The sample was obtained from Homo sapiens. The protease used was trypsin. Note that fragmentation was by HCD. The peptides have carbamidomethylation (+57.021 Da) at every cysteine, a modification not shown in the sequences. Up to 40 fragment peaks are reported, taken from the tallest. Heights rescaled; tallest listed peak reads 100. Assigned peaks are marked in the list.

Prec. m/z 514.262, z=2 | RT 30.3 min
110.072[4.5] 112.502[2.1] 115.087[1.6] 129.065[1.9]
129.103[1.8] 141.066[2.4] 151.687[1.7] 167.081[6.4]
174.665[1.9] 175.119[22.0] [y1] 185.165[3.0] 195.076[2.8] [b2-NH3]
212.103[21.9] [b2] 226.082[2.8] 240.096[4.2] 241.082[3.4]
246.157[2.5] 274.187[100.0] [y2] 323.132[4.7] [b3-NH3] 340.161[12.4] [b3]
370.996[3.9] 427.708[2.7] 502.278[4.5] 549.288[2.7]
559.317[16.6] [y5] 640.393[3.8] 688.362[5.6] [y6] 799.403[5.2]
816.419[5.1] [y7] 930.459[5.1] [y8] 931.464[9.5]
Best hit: PNQEGIDVR
Confidence in the match: high
Formula: C42H70N14O16
Neutral mass: 1026.509 Da